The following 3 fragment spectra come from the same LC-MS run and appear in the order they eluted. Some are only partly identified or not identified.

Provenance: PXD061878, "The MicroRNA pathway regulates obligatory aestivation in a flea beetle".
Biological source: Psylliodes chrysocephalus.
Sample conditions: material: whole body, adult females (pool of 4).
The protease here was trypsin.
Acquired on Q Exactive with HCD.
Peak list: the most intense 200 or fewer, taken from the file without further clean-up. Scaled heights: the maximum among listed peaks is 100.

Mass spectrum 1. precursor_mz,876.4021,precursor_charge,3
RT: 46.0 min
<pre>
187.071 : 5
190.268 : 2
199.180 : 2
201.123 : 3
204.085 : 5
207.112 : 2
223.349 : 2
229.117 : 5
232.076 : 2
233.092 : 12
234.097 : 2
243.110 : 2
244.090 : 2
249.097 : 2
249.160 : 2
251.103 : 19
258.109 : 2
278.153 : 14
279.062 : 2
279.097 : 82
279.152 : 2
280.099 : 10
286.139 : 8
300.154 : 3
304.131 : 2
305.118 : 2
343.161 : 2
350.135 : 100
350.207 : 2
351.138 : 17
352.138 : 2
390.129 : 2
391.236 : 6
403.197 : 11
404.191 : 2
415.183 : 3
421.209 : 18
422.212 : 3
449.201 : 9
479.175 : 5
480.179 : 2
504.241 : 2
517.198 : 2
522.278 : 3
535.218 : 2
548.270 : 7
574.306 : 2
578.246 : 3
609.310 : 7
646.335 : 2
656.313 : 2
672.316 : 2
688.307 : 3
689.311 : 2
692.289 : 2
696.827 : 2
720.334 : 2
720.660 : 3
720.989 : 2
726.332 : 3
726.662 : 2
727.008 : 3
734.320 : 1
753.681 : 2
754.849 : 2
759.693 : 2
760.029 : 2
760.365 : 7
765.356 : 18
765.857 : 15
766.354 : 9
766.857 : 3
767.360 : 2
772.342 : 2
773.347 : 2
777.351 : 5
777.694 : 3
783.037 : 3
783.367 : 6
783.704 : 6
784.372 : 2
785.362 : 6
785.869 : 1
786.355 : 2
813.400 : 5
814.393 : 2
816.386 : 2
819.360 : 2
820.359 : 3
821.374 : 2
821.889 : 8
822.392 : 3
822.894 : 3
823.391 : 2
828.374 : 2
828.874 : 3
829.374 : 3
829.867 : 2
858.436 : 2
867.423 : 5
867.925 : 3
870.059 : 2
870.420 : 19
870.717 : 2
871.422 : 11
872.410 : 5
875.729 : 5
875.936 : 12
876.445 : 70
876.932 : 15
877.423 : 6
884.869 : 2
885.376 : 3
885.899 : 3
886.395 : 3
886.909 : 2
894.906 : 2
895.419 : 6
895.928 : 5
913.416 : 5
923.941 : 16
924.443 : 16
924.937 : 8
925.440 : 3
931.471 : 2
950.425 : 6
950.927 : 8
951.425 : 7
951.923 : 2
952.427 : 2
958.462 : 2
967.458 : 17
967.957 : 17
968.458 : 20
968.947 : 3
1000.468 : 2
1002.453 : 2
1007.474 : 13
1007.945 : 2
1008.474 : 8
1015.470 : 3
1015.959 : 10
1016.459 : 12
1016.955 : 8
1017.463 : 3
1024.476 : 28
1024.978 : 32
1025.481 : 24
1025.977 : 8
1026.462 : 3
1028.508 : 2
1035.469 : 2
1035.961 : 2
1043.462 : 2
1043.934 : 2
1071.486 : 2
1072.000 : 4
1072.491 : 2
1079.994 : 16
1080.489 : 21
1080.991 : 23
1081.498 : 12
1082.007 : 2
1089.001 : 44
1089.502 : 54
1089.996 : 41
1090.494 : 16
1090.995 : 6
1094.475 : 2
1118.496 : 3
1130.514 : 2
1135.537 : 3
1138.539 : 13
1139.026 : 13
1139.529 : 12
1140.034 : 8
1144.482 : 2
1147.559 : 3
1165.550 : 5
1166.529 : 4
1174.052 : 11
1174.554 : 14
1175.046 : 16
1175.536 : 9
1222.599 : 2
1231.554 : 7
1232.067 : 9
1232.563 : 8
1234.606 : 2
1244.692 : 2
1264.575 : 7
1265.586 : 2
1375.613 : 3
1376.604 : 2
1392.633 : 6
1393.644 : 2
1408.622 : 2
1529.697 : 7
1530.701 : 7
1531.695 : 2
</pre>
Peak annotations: 278.153 (y2); 391.236 (y3); 522.278 (y4); 609.310 (y5); 813.400 (y7); 870.420 (y8); 1007.474 (y9); 504.241 (y9^2); 1135.537 (y10); 1264.575 (y11); 1392.633 (y12); 696.827 (y12^2); 1529.697 (y13); 765.356 (y13^2); 821.889 (y14^2); 923.941 (y16^2); 967.458 (y17^2); 1024.476 (y18^2); 1089.001 (y19^2); 1138.539 (y20^2); 1174.052 (y21^2); 783.037 (y21^3); 1231.554 (y22^2); 821.374 (y22^3); 279.097 (b2); 350.135 (b3); 449.201 (b4); 578.246 (b5); 692.289 (b6); 1375.613 (y12-NH3); 688.307 (y12-NH3^2); 1015.470 (y18-H2O^2); 1015.959 (y18-NH3^2); 1079.994 (y19-H2O^2); 1043.462 (b19-H2O^2); 251.103 (a2); 421.209 (a4); 870.059 (precursor-NH3^3); 875.729 (precursor^3); 187.071 (int(DA)); 201.123 (int(VE-CO)); 229.117 (int(VE)); 244.090 (int(EN)); 258.109 (int(QE)); 286.139 (int(DAV)); 300.154 (int(AVE)); 343.161 (int(VEN)); 415.183 (int(DAVE)); 280.099 (b2 isotope); 351.138 (b3 isotope); 352.138 (b3 2nd isotope); 422.212 (a4 isotope); 765.857 (y13^2 isotope); 766.354 (y13^2 2nd isotope); 766.857 (y13^2 3rd isotope); 783.367 (y21^3 isotope); 783.704 (y21^3 2nd isotope); 822.392 (y14^2 isotope); 822.894 (y14^2 2nd isotope); 823.391 (y14^2 3rd isotope); 871.422 (y8 isotope); 924.443 (y16^2 isotope); 924.937 (y16^2 2nd isotope); 925.440 (y16^2 3rd isotope); 967.957 (y17^2 isotope); 968.458 (y17^2 2nd isotope); 1008.474 (y9 isotope); 1016.459 (y18-NH3^2 isotope); 1016.955 (y18-NH3^2 2nd isotope); 1017.463 (y18-NH3^2 3rd isotope); 1024.978 (y18^2 isotope); 1025.481 (y18^2 2nd isotope); 1025.977 (y18^2 3rd isotope); 1080.489 (y19-H2O^2 isotope); 1080.991 (y19-H2O^2 2nd isotope); 1081.498 (y19-H2O^2 3rd isotope); 1089.502 (y19^2 isotope); 1089.996 (y19^2 2nd isotope); 1090.494 (y19^2 3rd isotope); 1174.554 (y21^2 isotope); 1175.046 (y21^2 2nd isotope); 1265.586 (y11 isotope); 1393.644 (y12 isotope); 1530.701 (y13 isotope); 1531.695 (y13 2nd isotope)
Leading candidate: YDAVENSGFIHQEQHGGFSMLMK as its M+2 isotope
ID confidence: almost certain, 99%
Could also be: nothing close
Taxon: Psylliodes chrysocephalus
Measured neutral mass: 2626.184 Da (M+2 peak)

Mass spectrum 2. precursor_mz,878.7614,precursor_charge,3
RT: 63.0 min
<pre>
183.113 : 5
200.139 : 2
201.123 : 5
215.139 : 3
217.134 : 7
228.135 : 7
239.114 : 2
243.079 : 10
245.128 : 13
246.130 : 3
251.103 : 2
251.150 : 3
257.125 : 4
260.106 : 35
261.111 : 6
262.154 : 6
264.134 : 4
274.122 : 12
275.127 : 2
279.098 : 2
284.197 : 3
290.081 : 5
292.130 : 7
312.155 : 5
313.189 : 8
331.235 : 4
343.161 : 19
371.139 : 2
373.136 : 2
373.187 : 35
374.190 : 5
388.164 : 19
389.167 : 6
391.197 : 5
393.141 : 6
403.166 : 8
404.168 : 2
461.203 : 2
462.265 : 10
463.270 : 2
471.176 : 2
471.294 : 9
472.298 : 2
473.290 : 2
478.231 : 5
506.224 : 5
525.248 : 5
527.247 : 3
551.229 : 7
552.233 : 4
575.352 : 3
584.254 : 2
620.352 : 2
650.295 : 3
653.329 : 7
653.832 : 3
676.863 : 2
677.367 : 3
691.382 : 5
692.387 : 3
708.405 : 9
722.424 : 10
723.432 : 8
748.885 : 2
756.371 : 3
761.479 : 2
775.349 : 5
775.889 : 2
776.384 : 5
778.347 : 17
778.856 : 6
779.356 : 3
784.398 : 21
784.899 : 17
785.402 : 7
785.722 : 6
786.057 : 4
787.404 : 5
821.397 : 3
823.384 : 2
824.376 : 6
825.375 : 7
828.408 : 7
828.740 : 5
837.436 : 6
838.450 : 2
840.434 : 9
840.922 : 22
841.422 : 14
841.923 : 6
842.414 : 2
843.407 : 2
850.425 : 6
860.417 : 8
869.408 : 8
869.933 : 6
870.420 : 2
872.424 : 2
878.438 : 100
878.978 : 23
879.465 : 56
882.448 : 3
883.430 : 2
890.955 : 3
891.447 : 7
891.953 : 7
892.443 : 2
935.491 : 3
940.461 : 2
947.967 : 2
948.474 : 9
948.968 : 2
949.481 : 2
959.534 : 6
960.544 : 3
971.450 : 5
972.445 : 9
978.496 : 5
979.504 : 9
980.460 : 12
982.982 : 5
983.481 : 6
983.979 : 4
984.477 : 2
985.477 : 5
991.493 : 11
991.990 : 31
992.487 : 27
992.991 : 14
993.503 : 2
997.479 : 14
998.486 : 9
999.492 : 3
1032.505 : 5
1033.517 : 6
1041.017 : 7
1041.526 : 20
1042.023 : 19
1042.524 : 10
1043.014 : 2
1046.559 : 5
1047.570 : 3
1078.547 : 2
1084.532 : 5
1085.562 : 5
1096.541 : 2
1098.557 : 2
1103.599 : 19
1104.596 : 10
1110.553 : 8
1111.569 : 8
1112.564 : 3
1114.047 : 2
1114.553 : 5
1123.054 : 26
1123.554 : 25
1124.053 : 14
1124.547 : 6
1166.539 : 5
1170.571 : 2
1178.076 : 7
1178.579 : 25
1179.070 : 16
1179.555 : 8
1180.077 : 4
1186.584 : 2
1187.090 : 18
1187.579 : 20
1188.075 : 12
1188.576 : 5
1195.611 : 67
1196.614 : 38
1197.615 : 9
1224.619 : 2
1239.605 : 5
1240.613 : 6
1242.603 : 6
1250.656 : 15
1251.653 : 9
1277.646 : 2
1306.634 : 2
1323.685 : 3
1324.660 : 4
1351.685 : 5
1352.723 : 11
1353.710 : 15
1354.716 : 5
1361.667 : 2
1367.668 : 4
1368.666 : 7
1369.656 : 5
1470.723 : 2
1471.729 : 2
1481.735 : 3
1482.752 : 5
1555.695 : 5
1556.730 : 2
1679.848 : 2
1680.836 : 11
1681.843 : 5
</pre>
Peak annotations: 462.265 (y4); 575.352 (y5); 722.424 (y6); 837.436 (y7); 997.479 (y8); 1110.553 (y9); 1239.605 (y10); 1368.666 (y11); 748.885 (y12^2); 1680.836 (y14); 840.922 (y14^2); 891.447 (y15^2); 948.474 (y16^2); 991.990 (y17^2); 1041.526 (y18^2); 1123.054 (y19^2); 1187.090 (y20^2); 260.106 (b2); 388.164 (b3); 551.229 (b4); 650.295 (b5); 980.460 (y8-NH3); 882.448 (y15-H2O^2); 982.982 (y17-H2O^2); 1032.505 (y18-H2O^2); 1114.047 (y19-H2O^2); 1114.553 (y19-NH3^2); 1178.076 (y20-H2O^2); 1178.579 (y20-NH3^2); 1242.603 (y21-NH3^2); 243.079 (b2-NH3); 371.139 (b3-NH3); 872.424 (precursor-NH3^3); 313.189 (int(PSK)); 391.197 (int(QYV)); 403.166 (int(ELC(+57.02))); 478.231 (int(QYVS)); 261.111 (b2 isotope); 389.167 (b3 isotope); 404.168 (int(ELC(+57.02)) isotope); 463.270 (y4 isotope); 552.233 (b4 isotope); 723.432 (y6 isotope); 841.422 (y14^2 isotope); 841.923 (y14^2 2nd isotope); 891.953 (y15^2 isotope); 948.968 (y16^2 isotope); 983.481 (y17-H2O^2 isotope); 983.979 (y17-H2O^2 2nd isotope); 984.477 (y17-H2O^2 3rd isotope); 992.487 (y17^2 isotope); 992.991 (y17^2 2nd isotope); 998.486 (y8 isotope); 999.492 (y8 2nd isotope); 1042.023 (y18^2 isotope); 1042.524 (y18^2 2nd isotope); 1123.554 (y19^2 isotope); 1124.053 (y19^2 2nd isotope); 1124.547 (y19^2 3rd isotope); 1240.613 (y10 isotope); 1681.843 (y14 isotope)
Leading candidate: MQQYVSNTPSKQ(+0.98)ELC(+57.02)DFLSSLR as its M+2 isotope
ID confidence: more likely than not, 75%
Could also be: MQQYVSN(+0.98)TPSKQELC(+57.02)DFLSSLR as its M+2 isotope (less likely, 10%); MQQYVSNTPSKQELC(+57.02)DFLSSLR as its M+3 isotope (less likely, 5%)
Taxon: Psylliodes chrysocephalus
Measured neutral mass: 2633.262 Da (M+2 peak)

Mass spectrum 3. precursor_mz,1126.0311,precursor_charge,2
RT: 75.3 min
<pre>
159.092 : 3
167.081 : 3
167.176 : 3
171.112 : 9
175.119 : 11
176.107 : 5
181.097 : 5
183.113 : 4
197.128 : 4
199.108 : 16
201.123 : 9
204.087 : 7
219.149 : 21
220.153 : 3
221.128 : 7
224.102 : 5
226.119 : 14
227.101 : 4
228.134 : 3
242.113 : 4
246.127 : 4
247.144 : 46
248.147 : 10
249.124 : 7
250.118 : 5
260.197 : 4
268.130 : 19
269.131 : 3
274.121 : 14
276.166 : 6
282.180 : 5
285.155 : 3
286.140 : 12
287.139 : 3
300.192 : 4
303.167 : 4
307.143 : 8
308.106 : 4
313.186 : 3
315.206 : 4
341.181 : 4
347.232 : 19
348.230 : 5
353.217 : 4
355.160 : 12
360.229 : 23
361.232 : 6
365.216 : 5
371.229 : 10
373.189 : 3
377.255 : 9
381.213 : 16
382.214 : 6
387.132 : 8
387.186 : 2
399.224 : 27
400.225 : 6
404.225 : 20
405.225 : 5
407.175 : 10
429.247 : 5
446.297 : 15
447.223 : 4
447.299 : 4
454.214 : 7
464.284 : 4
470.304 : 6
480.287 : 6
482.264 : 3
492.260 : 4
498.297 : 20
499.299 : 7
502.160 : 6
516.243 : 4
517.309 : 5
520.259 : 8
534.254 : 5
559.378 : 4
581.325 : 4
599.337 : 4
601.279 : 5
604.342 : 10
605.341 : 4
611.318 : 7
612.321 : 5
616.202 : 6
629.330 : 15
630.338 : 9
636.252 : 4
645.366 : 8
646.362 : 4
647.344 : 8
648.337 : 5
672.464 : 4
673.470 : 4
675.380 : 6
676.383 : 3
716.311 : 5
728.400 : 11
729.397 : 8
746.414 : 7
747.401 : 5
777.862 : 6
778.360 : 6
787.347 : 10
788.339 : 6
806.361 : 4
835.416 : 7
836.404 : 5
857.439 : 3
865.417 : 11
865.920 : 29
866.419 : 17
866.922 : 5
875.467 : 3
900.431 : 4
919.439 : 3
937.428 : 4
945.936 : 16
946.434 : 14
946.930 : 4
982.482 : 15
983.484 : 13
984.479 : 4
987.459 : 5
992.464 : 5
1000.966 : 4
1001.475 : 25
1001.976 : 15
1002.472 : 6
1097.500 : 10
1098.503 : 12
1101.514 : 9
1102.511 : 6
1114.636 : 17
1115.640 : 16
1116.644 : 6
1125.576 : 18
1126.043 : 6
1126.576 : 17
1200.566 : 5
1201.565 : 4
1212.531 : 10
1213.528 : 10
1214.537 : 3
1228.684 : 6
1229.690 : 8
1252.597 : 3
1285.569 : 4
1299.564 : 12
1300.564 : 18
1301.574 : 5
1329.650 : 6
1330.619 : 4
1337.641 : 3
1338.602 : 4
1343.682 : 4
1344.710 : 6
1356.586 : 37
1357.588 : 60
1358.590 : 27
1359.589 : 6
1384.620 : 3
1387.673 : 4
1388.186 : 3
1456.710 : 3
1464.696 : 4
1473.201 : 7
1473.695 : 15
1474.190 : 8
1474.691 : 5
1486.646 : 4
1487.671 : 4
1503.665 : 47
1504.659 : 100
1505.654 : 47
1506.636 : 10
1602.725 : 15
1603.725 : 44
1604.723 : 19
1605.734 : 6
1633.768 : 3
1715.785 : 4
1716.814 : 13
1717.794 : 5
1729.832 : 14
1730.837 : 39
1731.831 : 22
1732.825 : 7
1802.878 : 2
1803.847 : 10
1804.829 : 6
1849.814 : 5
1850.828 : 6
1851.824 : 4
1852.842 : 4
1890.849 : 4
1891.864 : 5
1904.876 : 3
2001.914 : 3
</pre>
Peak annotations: 175.119 (y1); 276.166 (y2); 404.225 (y4); 517.309 (y5); 604.342 (y6); 675.380 (y7); 835.416 (y8); 982.482 (y9); 1097.500 (y10); 1212.531 (y11); 1299.564 (y12); 1356.586 (y13); 1503.665 (y14); 1602.725 (y15); 1000.966 (y19^2); 249.124 (b2); 447.223 (b4); 534.254 (b5); 647.344 (b6); 746.414 (b7); 992.464 (y19-NH3^2); 516.243 (b5-H2O); 629.330 (b6-H2O); 728.400 (b7-H2O); 875.467 (b8-H2O); 221.128 (a2); 268.130 (int(PTS-H2O)); 282.180 (int(SLV-H2O)); 286.140 (int(PTS)); 300.192 (int(SLV)); 360.229 (int(LVF)); 387.186 (int(TPTS)); 399.224 (int(PTSL)); 645.366 (int(PTSLVF)); 269.131 (int(PTS-H2O) isotope); 361.232 (int(LVF) isotope); 400.225 (int(PTSL) isotope); 405.225 (y4 isotope); 605.341 (y6 isotope); 630.338 (b6-H2O isotope); 676.383 (y7 isotope); 729.397 (b7-H2O isotope); 983.484 (y9 isotope); 984.479 (y9 2nd isotope); 1001.475 (y19^2 isotope); 1001.976 (y19^2 2nd isotope); 1002.472 (y19^2 3rd isotope); 1098.503 (y10 isotope); 1213.528 (y11 isotope); 1214.537 (y11 2nd isotope); 1300.564 (y12 isotope); 1301.574 (y12 2nd isotope); 1357.588 (y13 isotope); 1358.590 (y13 2nd isotope); 1359.589 (y13 3rd isotope); 1504.659 (y14 isotope); 1505.654 (y14 2nd isotope); 1603.725 (y15 isotope); 1604.723 (y15 2nd isotope); 1605.734 (y15 3rd isotope)
Leading candidate: FTPTSLVFGSDDFC(+57.02)ASIGATR as its M+2 isotope
ID confidence: almost certain, 99%
Could also be: nothing close
Taxon: Psylliodes chrysocephalus
Measured neutral mass: 2250.048 Da (M+2 peak)